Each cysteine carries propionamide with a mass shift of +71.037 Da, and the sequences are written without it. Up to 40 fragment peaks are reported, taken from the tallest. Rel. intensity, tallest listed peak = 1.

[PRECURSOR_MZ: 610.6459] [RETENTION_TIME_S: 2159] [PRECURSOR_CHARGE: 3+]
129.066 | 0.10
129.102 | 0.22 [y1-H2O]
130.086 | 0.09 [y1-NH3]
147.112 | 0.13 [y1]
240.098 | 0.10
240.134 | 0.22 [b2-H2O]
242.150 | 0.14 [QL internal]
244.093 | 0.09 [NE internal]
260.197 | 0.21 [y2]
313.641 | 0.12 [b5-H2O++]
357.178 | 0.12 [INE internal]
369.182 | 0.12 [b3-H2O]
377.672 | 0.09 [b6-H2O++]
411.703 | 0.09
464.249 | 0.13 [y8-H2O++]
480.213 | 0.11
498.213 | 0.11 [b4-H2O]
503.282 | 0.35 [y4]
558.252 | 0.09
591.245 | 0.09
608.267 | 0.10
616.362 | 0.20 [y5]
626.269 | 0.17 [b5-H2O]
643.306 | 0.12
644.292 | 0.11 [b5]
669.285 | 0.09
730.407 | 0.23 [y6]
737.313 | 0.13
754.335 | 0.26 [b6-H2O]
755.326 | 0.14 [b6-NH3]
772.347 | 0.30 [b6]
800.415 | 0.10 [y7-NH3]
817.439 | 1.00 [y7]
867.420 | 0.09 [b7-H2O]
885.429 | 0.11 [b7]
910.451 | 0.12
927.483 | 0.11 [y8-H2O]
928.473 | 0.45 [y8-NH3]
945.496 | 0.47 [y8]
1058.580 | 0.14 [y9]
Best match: EKEEQQLQSNINELK (confidence 99%)
Modifications: none
Chemical formula: C76H128N22O30
Calculated monoisotopic mass: 1828.9167 Da
Precursor mass error: -0.4 ppm
Intensity explained: 84%
Bonds covered: 9 of 14
Protein match: Early endosome antigen 1 (EEA1, A0AAA9T7M1)
Measured neutral mass: 1828.916 Da
Residues whose order the peaks leave open: E1-Q5, N12-E13

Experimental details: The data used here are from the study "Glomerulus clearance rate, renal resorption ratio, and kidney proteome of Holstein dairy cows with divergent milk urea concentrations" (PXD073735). Biological source: Bos taurus. Conditions of this sample: strain: German Holstein; material: kidney cortex and medulla; medium: total mixed ration, 15% crude protein. Digestion was done with trypsin. Instrument for these spectra: Q Exactive HF.